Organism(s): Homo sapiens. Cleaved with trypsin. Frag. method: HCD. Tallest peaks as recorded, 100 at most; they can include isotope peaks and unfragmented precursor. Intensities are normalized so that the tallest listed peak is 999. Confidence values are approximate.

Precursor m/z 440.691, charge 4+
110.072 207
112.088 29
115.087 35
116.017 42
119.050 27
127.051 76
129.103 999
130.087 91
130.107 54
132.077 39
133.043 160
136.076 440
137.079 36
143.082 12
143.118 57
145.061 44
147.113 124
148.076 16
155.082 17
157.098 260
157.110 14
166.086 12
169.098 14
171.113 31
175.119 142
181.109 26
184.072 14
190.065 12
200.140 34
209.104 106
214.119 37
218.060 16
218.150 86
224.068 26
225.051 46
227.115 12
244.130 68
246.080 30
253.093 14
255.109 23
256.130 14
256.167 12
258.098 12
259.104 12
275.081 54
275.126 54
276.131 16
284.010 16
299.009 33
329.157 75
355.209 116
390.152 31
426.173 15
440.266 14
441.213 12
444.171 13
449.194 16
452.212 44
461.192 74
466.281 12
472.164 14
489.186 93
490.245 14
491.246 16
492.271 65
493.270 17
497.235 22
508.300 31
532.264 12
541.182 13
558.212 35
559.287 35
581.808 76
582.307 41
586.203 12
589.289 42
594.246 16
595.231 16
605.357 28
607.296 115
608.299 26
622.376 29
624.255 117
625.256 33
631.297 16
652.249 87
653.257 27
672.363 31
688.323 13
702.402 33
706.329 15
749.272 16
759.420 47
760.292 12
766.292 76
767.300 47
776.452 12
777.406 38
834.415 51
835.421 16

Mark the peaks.
147.113 → y1
218.150 → y2
355.209 → y3
492.271 → y4
607.296 → y5
777.406 → y7
834.415 → y8
329.157 → b3
489.186 → b4
652.249 → b5
766.292 → b6
129.103 → y1-H2O
130.087 → y1-NH3
200.140 → y2-H2O
589.289 → y5-H2O
472.164 → b4-NH3
749.272 → b6-NH3
145.061 → a2
461.192 → a4
624.255 → a5
275.081 → internal-C[Carbamidomethyl]GG
390.152 → internal-DHH
594.246 → internal-RC[Carbamidomethyl]YN
595.231 → internal-DRC[Carbamidomethyl]Y
110.072 → immonium H
112.088 → immonium R-NH3
133.043 → immonium C(cam)
136.076 → immonium Y
130.107 → y1-H2O 13C
137.079 → immonium Y 13C
493.270 → y4 13C
608.299 → y5 13C
625.256 → a5 13C
653.257 → b5 13C
767.300 → b6 13C
835.421 → y8 13C

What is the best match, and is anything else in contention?
GDRC[Carbamidomethyl]YNC[Carbamidomethyl]GGLDHHAK (prob. 99%)

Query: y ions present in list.
y1, y2, y3, y4, y5, y7 and y8.

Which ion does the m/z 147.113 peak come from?
Peak m/z 147.113 -> y1: the last residue (K), charge 1+.